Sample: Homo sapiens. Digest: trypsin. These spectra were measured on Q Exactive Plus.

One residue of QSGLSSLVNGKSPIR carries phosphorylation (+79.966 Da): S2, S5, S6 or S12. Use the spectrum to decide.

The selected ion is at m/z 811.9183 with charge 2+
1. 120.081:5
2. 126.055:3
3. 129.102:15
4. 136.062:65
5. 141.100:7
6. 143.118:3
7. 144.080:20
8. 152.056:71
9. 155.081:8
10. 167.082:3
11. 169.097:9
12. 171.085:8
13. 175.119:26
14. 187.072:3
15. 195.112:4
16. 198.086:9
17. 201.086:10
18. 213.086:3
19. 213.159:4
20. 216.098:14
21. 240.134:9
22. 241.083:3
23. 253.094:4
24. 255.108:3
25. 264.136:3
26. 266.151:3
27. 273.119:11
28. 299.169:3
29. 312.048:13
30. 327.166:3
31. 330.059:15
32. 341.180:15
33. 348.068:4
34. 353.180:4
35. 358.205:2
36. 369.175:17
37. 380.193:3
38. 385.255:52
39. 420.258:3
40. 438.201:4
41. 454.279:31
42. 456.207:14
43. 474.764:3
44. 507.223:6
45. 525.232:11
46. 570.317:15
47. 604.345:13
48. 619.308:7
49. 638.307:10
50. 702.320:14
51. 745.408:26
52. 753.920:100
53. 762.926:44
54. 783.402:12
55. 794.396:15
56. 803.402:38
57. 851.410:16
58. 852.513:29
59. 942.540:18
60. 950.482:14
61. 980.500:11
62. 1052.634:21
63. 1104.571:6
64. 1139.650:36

The answer is S12, corresponding to QSGLSSLVNGKS[+79.9663]PIR. A fit to y7 at 851.410 and y8 at 950.482 is obtained with S12 and not with S6. Compatible with y7 at 851.410 and y8 at 950.482: S12. Not compatible: S5. What is seen for b2 at 216.098, y7 at 851.410 and y8 at 950.482 fits S12 and does not fit S2.

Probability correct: 0.99
Peak assignments:
175.119 → y1 +R
385.255 → y3 +PI
851.410 → y7
950.482 → y8 +V
216.098 → b2 +QS
273.119 → b3 +G
454.279 → y4-H3PO4
1139.650 → y11-H3PO4
198.086 → b2-H2O
255.108 → b3-H2O
369.175 → b4-NH3
456.207 → b5-NH3
762.926 → precursor-H3PO4++
803.402 → precursor-NH3++